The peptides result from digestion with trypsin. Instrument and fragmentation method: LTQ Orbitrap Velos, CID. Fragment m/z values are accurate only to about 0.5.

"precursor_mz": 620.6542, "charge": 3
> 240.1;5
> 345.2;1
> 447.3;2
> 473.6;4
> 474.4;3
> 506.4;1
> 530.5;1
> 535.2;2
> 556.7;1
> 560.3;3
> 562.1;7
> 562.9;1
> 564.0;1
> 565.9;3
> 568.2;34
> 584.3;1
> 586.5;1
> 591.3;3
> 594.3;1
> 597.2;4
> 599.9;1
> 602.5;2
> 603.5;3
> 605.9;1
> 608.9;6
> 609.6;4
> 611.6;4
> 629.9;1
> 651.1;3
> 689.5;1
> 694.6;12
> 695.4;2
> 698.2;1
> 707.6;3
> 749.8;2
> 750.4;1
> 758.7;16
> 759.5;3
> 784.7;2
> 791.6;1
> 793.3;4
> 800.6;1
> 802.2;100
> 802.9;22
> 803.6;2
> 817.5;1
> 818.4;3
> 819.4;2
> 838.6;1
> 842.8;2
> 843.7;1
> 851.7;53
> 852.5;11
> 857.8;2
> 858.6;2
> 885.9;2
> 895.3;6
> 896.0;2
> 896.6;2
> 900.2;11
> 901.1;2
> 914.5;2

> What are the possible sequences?
ASVSQEQALKEELWNK
Est. probability: 99%
Runners-up: none

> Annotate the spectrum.
b3-H2O+ 240.1; y3+ 447.3; y4+ 560.3; y9++ 565.9; y14+++ 568.2; b12++ 651.1; y11++ 694.6; b13++ 707.6; y12++ 758.7; y13++ 802.2; y6+ 818.4; y6+ 13C 819.4; y14++ 851.7; y15++ 895.3; b9+ 914.5

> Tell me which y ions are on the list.
y3, y4, y6, y9, y11, y12, y13, y14 and y15.

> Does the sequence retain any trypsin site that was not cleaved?
The number of missed sites is 1: after K10.